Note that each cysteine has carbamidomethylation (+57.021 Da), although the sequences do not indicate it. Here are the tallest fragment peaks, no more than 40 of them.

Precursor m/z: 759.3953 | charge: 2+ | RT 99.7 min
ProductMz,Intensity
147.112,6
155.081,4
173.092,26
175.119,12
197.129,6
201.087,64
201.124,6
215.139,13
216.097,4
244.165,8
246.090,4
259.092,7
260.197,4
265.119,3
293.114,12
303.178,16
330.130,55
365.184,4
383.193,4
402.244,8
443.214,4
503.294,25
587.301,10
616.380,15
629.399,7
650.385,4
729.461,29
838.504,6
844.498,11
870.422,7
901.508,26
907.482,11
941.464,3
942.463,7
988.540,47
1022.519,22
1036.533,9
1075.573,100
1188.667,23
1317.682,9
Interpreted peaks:
175.119 → y1 +R
303.178 → y3 +AG
402.244 → y4 +V
503.294 → y5 +T
616.380 → y6 +I
729.461 → y7 +L
844.498 → y8 +D
901.508 → y9 +G
988.540 → y10 +S
1075.573 → y11 +S
1188.667 → y12 +I
201.087 → b2 +AE
330.130 → b3 +E
443.214 → b4 +I
173.092 → a2
197.129 → int. IT-H2O
201.124 → int. IS
215.139 → int. IT
259.092 → int. EE
Top hit: AEEISSGDLITVAGR - 99%
Calculated monoisotopic mass: 1516.7733 Da
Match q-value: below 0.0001
From protein: Pyruvate dehydrogenase E1 component (B9G79_16325, A0A1Z3NC53)
Organism: Bdellovibrio bacteriovorus
Precursor neutral mass: 1516.776 Da

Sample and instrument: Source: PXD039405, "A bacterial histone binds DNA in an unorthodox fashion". The sample: organism: Bdellovibrio bacteriovorus; material: cells; extract: whole cell extract; method: Q Exactive, HCD, 120 min gradient. Protease: trypsin. Spectra were acquired by HCD fragmentation.